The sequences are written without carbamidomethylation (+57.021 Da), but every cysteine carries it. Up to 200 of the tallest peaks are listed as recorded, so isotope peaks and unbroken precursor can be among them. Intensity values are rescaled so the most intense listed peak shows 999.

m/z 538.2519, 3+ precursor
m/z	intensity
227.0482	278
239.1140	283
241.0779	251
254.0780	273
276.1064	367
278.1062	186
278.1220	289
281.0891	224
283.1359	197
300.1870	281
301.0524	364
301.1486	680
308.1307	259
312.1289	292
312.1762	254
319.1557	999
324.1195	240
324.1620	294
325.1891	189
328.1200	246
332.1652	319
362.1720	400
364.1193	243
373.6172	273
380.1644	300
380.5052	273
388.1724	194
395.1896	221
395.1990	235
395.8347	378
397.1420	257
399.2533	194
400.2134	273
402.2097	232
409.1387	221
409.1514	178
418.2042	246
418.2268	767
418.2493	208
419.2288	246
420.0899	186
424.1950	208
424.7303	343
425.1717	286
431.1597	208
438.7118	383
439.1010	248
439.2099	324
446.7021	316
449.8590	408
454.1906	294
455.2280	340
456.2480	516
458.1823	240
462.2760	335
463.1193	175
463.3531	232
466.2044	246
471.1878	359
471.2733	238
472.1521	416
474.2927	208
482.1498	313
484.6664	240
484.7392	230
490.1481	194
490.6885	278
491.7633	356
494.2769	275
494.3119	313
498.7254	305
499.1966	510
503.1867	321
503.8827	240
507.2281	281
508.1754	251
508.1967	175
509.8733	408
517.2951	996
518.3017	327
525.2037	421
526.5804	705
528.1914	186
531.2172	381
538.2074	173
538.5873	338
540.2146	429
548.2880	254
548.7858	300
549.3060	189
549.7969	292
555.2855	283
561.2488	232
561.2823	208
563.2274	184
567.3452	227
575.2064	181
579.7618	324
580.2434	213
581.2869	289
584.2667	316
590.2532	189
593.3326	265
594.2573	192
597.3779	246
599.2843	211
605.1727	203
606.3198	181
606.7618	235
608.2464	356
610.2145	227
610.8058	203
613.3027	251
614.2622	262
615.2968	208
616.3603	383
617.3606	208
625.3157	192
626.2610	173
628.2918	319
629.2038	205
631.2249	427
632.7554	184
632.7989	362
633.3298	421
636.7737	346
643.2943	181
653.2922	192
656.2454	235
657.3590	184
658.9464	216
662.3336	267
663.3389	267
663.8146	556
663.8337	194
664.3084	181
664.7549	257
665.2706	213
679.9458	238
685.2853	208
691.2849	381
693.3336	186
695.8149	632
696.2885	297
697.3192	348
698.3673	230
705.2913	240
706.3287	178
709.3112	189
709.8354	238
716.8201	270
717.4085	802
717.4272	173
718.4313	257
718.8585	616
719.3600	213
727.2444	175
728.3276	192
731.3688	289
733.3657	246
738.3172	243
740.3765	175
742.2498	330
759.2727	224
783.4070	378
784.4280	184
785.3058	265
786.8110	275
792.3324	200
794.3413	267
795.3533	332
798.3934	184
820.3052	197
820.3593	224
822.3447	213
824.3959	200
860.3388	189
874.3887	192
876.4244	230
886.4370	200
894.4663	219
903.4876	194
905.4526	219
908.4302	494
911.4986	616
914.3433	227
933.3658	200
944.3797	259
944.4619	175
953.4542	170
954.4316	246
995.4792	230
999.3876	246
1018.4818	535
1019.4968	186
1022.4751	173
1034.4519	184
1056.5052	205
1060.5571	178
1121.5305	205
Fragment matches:
319.1557	y_3 +DGK
418.2268	y_4 +V
517.2951	y_5 +V
616.3603	y_6 +V
717.4085	y_7 +T
911.4986	y_9 +GH
456.2480	y_9²⁺
491.7633	y_10²⁺ +A
548.7858	y_11²⁺ +N
631.2249	b_6
759.2727	b_8 +AG
499.1966	b_10²⁺ +HT
301.1486	y_3-H2O
400.2134	y_4-H2O
894.4663	y_9-NH3
625.3157	y_13-H2O²⁺
742.2498	b_8-NH3
490.6885	b_10-NH3²⁺
540.2146	b_11-NH3²⁺
300.1870	internal-TVV
380.1644	internal-NAGH
395.1990	internal-GHTV
419.2288	y_4 isotope
518.3017	y_5 isotope
617.3606	y_6 isotope
Proposed peptides:
1. CQGGNNAGHTVVVDGK (0.99)
Modified residues: only the fixed ones | Chemical formula: C64H105N23O24S | Theoretical neutral mass: 1611.7424 Da | Error: -5.3 ppm | Matched intensity: 19% | Protein: Adenylosuccinate synthetase isozyme 1 (Adss1, P28650) | Position in protein: 63-78 | Precursor neutral mass: 1611.734 Da | Residues the ladder does not order: C1-N5, D14-K16

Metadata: Organism(s): Mus musculus. Sample details: material: spleen macrophages; health: beta-thalassemia; genotype: Hbbth3/+ (heterozygous beta1/beta2 globin deletion). The digestion used trypsin. Spectra from timsTOF Pro 2.